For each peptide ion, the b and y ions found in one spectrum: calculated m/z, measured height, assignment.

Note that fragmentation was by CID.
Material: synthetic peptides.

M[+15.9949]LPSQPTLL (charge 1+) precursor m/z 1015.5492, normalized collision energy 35
346.234 | 1 <y3+>
358.180 | 1 <b3+>
443.286 | 22 <y4+>
445.212 | 1 <b4+>
571.345 | 5 <y5+>
573.270 | 33 <b5+>
658.377 | 1 <y6+>
670.323 | 1 <b6+>
755.430 | 100 <y7+>
771.371 | 8 <b7+>
868.514 | 2 <y8+>
884.455 | 69 <b8+>

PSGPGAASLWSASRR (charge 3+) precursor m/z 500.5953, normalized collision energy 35
166.114 | 1 <y2++>
175.119 | 2 <y1+>
185.092 | 5 <b2+>
242.114 | 4 <b3+>
245.148 | 1 <y4++>
331.220 | 1 <y2+>
339.166 | 1 <b4+>
396.188 | 1 <b5+>
418.252 | 1 <y3+>
438.246 | 1 <y7++>
467.225 | 3 <b6+>
481.762 | 16 <y8++>
489.289 | 4 <y4+>
517.281 | 5 <y9++>
538.262 | 1 <b7+>
552.799 | 2 <y10++>
576.321 | 2 <y5+>
581.310 | 5 <y11++>
625.294 | 1 <b8+>
629.836 | 25 <y12++>
658.347 | 100 <y13++>
663.333 | 3 <b14++>
701.863 | 94 <y14++>
738.378 | 1 <b9+>
762.401 | 1 <y6+>
875.485 | 1 <y7+>
962.517 | 1 <y8+>
1011.489 | 1 <b11+>
1033.554 | 1 <y9+>

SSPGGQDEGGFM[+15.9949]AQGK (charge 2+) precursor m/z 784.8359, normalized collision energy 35
272.124 | 1 <b3+>
329.146 | 1 <b4+>
332.193 | 1 <y3+>
386.167 | 1 <b5+>
403.230 | 1 <y4+>
470.713 | 1 <y9++>
514.226 | 1 <b6+>
528.227 | 1 <y10++>
550.265 | 1 <y5+>
592.256 | 1 <y11++>
620.767 | 1 <y12++>
629.253 | 1 <b7+>
697.804 | 100 <y14++>
741.320 | 2 <y15++>
754.355 | 1 <y7+>
758.295 | 2 <b8+>
811.377 | 3 <y8+>
815.317 | 1 <b9+>
872.338 | 1 <b10+>
940.419 | 4 <y9+>
1019.406 | 1 <b11+>
1055.446 | 3 <y10+>
1166.442 | 1 <b12+>
1183.505 | 1 <y11+>
1237.479 | 1 <b13+>
1240.526 | 1 <y12+>
1297.548 | 1 <y13+>
1365.538 | 1 <b14+>
1394.600 | 1 <y14+>
1422.559 | 1 <b15+>

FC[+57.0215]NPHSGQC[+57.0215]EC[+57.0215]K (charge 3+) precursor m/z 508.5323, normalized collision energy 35
147.113 | 1 <y1+>
154.075 | 1 <y2++>
218.597 | 1 <y3++>
298.612 | 1 <y4++>
307.143 | 18 <y2+>
308.106 | 39 <b2+>
328.634 | 10 <b5++>
362.641 | 1 <y5++>
372.150 | 5 <b6++>
400.661 | 1 <b7++>
422.149 | 5 <b3+>
434.668 | 7 <y7++>
436.186 | 3 <y3+>
464.690 | 2 <b8++>
503.197 | 19 <y8++>
519.202 | 1 <b4+>
544.705 | 1 <b9++>
551.724 | 34 <y9++>
596.217 | 7 <y4+>
608.745 | 100 <y10++>
609.227 | 100 <b10++>
656.261 | 4 <b5+>
688.761 | 94 <y11++>
689.242 | 94 <b11++>
724.275 | 2 <y5+>
743.293 | 1 <b6+>
781.297 | 12 <y6+>
800.314 | 1 <b7+>
868.329 | 20 <y7+>
928.373 | 1 <b8+>
1005.388 | 2 <y8+>
1088.404 | 1 <b9+>
1102.440 | 2 <y9+>
1217.446 | 1 <b10+>

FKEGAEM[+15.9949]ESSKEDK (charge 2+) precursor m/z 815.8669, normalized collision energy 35
276.171 | 8 <b2+>
391.182 | 18 <y3+>
405.179 | 30 <b7++>
405.213 | 30 <b3+>
533.272 | 20 <b5+>
556.732 | 12 <b10++>
606.309 | 67 <y5+>
662.314 | 32 <b6+>
678.285 | 37 <y12++>
685.301 | 22 <b12++>
693.341 | 92 <y6+>
742.333 | 65 <y13++>
742.814 | 65 <b13++>
938.392 | 31 <b8+>
969.419 | 44 <y8+>
1025.424 | 36 <b9+>
1098.462 | 27 <y9+>
1112.456 | 8 <b10+>
1169.499 | 19 <y10+>
1226.521 | 76 <y11+>
1240.551 | 11 <b11+>
1355.563 | 100 <y12+>
1369.594 | 7 <b12+>
1484.621 | 24 <b13+>

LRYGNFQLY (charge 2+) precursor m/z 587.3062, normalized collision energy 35
182.081 | 13 <y1+>
270.192 | 15 <b2+>
295.165 | 44 <y2+>
302.664 | 1 <b5++>
376.198 | 2 <b6++>
423.224 | 10 <y3+>
433.256 | 3 <b3+>
440.227 | 19 <b7++>
490.277 | 3 <b4+>
496.769 | 95 <b8++>
570.292 | 24 <y4+>
604.320 | 11 <b5+>
684.335 | 1 <y5+>
741.357 | 1 <y6+>
751.389 | 16 <b6+>
879.447 | 100 <b7+>
904.420 | 27 <y7+>
992.531 | 43 <b8+>
1060.521 | 1 <y8+>

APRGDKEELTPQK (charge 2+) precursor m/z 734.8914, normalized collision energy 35
275.171 | 3 <y2+>
313.174 | 1 <b6++>
325.198 | 3 <b3+>
372.224 | 82 <y3+>
377.696 | 1 <b7++>
382.220 | 1 <b4+>
422.724 | 1 <y7++>
442.217 | 1 <b8++>
473.272 | 15 <y4+>
497.247 | 40 <b5+>
498.759 | 1 <b9++>
544.285 | 1 <y9++>
549.283 | 6 <b10++>
572.796 | 1 <y10++>
586.356 | 12 <y5+>
597.809 | 5 <b11++>
625.342 | 9 <b6+>
650.846 | 14 <y11++>
661.839 | 38 <b12++>
699.373 | 3 <y12++>
715.398 | 11 <y6+>
754.384 | 13 <b7+>
844.441 | 5 <y7+>
883.427 | 31 <b8+>
972.536 | 28 <y8+>
996.511 | 39 <b9+>
1087.563 | 1 <y9+>
1097.559 | 100 <b10+>
1144.584 | 8 <y10+>
1194.611 | 1 <b11+>
1300.686 | 1 <y11+>
1322.670 | 4 <b12+>

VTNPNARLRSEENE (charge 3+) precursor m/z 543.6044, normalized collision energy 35
201.123 | 6 <b2+>
262.103 | 1 <y2+>
315.166 | 1 <b3+>
377.204 | 1 <b7++>
382.164 | 1 <y6++>
391.146 | 2 <y3+>
412.219 | 1 <b4+>
511.796 | 9 <b9++>
520.189 | 1 <y4+>
526.262 | 3 <b5+>
552.276 | 1 <y9++>
555.312 | 1 <b10++>
597.299 | 1 <b6+>
607.221 | 1 <y5+>
609.297 | 1 <y10++>
619.834 | 2 <b11++>
657.823 | 35 <y11++>
684.355 | 8 <b12++>
714.845 | 100 <y12++>
741.376 | 26 <b13++>
753.400 | 1 <b7+>
763.322 | 1 <y6+>
765.369 | 26 <y13++>
866.484 | 1 <b8+>
876.406 | 1 <y7+>

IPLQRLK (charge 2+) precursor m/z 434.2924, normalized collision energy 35
147.113 | 1 <y1+>
211.144 | 3 <b2+>
260.197 | 1 <y2+>
272.682 | 1 <y4++>
304.698 | 1 <b5++>
324.228 | 1 <b3+>
329.224 | 5 <y5++>
361.240 | 1 <b6++>
377.750 | 100 <y6++>
416.298 | 2 <y3+>
452.287 | 1 <b4+>
544.357 | 5 <y4+>
608.388 | 2 <b5+>
657.441 | 13 <y5+>
721.472 | 3 <b6+>
754.493 | 9 <y6+>